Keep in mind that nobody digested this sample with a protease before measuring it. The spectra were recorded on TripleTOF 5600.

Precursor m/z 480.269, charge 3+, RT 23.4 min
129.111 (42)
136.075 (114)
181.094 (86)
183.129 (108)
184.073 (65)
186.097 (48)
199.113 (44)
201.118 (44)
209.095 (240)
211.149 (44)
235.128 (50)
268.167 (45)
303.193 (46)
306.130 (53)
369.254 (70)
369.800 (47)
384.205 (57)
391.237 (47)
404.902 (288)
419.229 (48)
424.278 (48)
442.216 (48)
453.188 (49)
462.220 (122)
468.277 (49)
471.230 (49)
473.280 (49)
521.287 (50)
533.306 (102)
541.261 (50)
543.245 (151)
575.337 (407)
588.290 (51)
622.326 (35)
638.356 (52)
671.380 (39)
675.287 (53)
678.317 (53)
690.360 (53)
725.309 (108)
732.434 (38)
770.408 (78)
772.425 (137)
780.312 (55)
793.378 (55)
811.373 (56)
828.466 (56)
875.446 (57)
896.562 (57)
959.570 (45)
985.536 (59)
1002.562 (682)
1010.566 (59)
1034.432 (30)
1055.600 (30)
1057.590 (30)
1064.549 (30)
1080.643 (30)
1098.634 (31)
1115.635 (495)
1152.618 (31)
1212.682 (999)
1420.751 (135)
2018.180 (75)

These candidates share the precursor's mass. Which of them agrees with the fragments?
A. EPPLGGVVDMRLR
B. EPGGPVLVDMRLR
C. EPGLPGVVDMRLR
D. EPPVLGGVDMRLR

Choice A, EPPLGGVVDMRLR.

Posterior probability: 99%
Fragment annotation:
129.111	immonium R
199.113	a2
209.095	b2-H2O
268.167	int PLG
404.902	y11+++
419.229	b4-H2O
473.280	y8++
575.337	y4
690.360	y5
772.425	y6-NH3
985.536	y9-NH3
1002.562	y9
1098.634	y10-NH3
1115.635	y10
1212.682	y11